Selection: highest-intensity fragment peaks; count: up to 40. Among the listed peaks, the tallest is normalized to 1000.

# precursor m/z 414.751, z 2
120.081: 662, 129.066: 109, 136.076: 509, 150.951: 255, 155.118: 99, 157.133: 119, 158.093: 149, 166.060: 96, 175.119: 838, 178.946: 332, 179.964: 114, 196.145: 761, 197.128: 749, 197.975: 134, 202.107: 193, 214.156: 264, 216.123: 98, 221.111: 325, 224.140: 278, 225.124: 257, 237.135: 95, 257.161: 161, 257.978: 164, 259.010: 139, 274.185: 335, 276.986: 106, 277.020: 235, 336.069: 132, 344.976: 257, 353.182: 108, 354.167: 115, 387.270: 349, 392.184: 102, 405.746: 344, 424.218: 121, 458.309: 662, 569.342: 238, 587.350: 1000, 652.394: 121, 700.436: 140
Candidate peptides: {"QLEALVR": 0.99}
Formula: C36H65N11O11
Protein: DNA replication licensing factor MCM5 (PTSG_07071, F2UDZ1)
Position in protein: 601-607
Species: Salpingoeca rosetta
Stretches of unproven order: none
Peak labels:
| m/z | ion |
|---|---|
| 158.093 | y1-NH3 |
| 175.119 | y1 |
| 214.156 | a2 |
| 224.140 | b2-H2O |
| 225.124 | b2-NH3 |
| 257.161 | y2-NH3 |
| 274.185 | y2 |
| 353.182 | b3-H2O |
| 354.167 | b3-NH3 |
| 387.270 | y3 |
| 405.746 | p-H2O^2 |
| 424.218 | b4-H2O |
| 458.309 | y4 |
| 569.342 | y5-H2O |
| 587.350 | y5 |
| 700.436 | y6 |

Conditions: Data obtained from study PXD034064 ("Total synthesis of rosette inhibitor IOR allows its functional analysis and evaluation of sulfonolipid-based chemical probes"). Proteolysis was carried out with trypsin.